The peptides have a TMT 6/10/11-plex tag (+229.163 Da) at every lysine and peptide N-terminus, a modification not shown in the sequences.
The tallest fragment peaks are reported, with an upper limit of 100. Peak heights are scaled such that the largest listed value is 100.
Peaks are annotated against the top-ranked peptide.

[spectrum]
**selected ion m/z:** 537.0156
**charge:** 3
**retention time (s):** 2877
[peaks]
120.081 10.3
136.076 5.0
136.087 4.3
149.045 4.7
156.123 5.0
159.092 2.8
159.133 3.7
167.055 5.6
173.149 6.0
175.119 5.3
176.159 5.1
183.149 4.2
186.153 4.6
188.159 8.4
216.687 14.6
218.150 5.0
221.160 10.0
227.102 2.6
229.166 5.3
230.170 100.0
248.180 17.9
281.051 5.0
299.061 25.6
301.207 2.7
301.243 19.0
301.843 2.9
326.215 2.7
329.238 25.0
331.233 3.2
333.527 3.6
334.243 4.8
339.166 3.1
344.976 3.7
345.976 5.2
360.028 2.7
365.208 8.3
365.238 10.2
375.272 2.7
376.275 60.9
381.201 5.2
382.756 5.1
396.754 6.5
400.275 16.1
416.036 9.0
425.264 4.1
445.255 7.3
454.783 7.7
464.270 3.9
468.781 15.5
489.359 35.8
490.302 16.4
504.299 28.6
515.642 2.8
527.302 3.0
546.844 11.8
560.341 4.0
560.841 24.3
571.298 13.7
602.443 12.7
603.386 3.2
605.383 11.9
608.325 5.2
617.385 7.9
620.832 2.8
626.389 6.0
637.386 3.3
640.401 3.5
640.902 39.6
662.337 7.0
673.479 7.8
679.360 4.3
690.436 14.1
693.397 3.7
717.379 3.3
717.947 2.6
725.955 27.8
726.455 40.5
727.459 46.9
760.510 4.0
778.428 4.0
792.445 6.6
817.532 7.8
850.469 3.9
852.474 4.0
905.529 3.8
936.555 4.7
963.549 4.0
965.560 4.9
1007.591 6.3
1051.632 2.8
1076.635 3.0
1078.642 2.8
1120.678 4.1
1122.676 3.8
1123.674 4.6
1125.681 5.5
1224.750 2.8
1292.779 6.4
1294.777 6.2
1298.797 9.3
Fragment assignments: no assignments
ID: no peptide assigned

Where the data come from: The analysed material came from Haliotis discus hannai. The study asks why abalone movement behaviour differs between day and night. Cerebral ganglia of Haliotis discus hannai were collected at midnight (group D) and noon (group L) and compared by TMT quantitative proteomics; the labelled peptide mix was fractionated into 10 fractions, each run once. Sample details: run type: fraction series; material: cerebral ganglion; time of day: 00:00 (group D) and 12:00 (group L) mixed in TMT set. Digested with trypsin. The mass spectrometer used was LTQ FT, with HCD as the fragmentation method.